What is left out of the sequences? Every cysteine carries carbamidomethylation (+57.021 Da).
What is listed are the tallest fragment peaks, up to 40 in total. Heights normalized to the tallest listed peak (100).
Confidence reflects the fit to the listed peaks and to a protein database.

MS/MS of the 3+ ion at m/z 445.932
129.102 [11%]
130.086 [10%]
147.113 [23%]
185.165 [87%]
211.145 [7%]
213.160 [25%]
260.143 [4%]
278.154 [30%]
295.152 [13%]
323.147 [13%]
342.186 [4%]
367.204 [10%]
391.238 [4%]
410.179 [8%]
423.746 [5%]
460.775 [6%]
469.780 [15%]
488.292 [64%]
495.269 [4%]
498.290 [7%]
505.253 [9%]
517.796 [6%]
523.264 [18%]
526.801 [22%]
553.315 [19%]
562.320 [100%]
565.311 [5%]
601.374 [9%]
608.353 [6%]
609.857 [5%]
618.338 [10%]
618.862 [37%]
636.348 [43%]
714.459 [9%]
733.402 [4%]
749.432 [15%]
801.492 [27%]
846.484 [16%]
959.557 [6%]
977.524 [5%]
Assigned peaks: 147.113 y1 +K; 278.154 y2 +M; 391.238 y3 +L; 488.292 y4 +P; 601.374 y5 +I; 714.459 y6 +L; 801.492 y7 +S; 469.780 y8²⁺ +H; 498.290 y9²⁺ +G; 526.801 y10²⁺ +G; 562.320 y11²⁺ +A; 618.862 y12²⁺ +L; 213.160 b2 +VL; 129.102 y1-H2O; 130.086 y1-NH3; 260.143 y2-H2O; 460.775 y8-H2O²⁺; 517.796 y10-H2O²⁺; 553.315 y11-H2O²⁺; 609.857 y12-H2O²⁺; 185.165 a2; 211.145 internal-IP; 323.147 internal-AGGH; 342.186 internal-PLM
Peptide: VLAGGHSLIPLMK
How sure: 99%
Mods: none
Formula: C61H106N16O15S
Explained intensity: 75%
Bond coverage: 12 of 12
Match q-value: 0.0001
From protein: Carbon monoxide dehydrogenase medium chain (cutM1, A0A0D8FX23)
Protein positions: 29-41
Precursor neutral mass: 1334.774 Da
Order taken from the database: none

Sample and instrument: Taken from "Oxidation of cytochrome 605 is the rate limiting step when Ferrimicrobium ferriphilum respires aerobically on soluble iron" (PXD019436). Source species: Ferrimicrobium acidiphilum DSM 19497. Recorded for this sample: run type: fraction series; strain: DSM 19497; material: cells; fraction: basic reverse phase fraction 04. Digestion was done with trypsin. Acquisition: HCD on Orbitrap Fusion.